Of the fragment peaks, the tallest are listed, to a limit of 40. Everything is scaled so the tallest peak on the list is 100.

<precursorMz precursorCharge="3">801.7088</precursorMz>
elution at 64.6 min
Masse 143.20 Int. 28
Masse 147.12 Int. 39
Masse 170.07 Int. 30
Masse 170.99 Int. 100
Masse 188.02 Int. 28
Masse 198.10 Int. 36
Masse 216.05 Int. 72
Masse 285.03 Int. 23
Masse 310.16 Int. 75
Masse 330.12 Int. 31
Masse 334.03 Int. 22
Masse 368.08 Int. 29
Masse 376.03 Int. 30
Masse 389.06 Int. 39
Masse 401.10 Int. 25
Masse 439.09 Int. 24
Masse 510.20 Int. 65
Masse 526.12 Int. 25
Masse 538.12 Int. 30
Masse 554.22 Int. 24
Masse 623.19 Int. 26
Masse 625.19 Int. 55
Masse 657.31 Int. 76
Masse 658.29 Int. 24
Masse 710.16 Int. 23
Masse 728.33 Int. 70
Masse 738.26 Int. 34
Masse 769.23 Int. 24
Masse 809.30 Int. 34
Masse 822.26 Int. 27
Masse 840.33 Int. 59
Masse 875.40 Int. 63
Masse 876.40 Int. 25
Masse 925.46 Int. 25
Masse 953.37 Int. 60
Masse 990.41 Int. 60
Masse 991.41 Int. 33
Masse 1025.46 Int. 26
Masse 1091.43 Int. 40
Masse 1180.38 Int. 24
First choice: (+57.02)-GTSVDDHALASSNTDFAFSLYK
ID confidence: 65%
Other contenders: nothing close
Neutral mass: 2402.105 Da
Peak assignments: 147.12 = y(1), 310.16 = y(2), 510.20 = y(4), 657.31 = y(5), 728.33 = y(6), 875.40 = y(7), 990.41 = y(8), 1091.43 = y(9), 216.05 = b(2), 769.23 = b(7), 840.33 = b(8), 953.37 = b(9), 285.03 = b(3)-H2O, 822.26 = b(8)-H2O, 1180.38 = b(12)-H2O, 188.02 = a(2), 925.46 = a(9), 658.29 = y(5) isotope, 876.40 = y(7) isotope, 991.41 = y(8) isotope

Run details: Proteins were digested with trypsin. Fragment ions were generated by HCD. The fragment scans are low resolution (about ±0.5 m/z).